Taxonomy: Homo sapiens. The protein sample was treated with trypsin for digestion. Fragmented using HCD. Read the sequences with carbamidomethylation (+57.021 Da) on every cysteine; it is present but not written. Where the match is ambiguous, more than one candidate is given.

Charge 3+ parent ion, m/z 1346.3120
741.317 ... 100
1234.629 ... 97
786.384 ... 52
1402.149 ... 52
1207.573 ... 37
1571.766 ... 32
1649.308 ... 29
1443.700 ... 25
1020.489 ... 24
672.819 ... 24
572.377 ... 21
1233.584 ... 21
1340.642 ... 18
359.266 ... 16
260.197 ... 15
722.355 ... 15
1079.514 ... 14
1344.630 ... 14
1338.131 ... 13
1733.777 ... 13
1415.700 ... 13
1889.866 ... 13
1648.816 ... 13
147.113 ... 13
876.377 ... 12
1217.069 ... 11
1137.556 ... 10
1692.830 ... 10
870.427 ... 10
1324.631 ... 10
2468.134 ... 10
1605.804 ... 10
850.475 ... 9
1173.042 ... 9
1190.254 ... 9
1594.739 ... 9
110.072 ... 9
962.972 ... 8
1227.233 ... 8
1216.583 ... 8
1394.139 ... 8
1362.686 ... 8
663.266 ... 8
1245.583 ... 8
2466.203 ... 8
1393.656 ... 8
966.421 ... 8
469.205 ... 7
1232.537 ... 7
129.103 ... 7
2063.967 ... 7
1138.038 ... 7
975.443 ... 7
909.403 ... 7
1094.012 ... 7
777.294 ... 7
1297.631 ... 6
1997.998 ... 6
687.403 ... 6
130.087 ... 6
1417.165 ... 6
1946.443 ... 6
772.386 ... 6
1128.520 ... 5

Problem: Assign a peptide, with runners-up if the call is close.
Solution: {"[-17.0265]-QATADRDPAGLQHVQPAGQDFSASGWQPGTEYDNVVLK": 0.99}

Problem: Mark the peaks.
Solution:
147.113  y1
260.197  y2
359.266  y3
572.377  y5
687.403  y6
850.475  y7
1137.556  y10
1234.629  y11
1362.686  y12
1605.804  y14
1692.830  y15
1997.998  y18
2466.203  y23
1233.584  y23²⁺
1297.631  y24²⁺
1415.700  y26²⁺
1648.816  y31²⁺
741.317  b7
909.403  b9
966.421  b10
1079.514  b11
1207.573  b12
1344.630  b13
672.819  b13²⁺
1443.700  b14
722.355  b14²⁺
1571.766  b15
786.384  b15²⁺
870.427  b17²⁺
962.972  b19²⁺
1020.489  b20²⁺
1094.012  b21²⁺
1173.042  b23²⁺
1216.583  b24²⁺
1338.131  b26²⁺
1402.149  b27²⁺
129.103  y1-H2O
130.087  y1-NH3
1128.520  b22-H2O²⁺
1393.656  b27-NH3²⁺
1340.642  p-NH3³⁺
469.205  int(PAGQD)
663.266  int(PGTEYD)
110.072  imm(H)
1649.308  y31²⁺ isotope

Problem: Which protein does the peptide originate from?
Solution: Docking protein 2 (DOK2, O60496), residues 371 to 408.

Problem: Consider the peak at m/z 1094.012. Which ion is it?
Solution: m/z 1094.012 is assigned as b21²⁺, that is, the first 21 residues (QATADRDPAGLQHVQPAGQDF), charge 2+.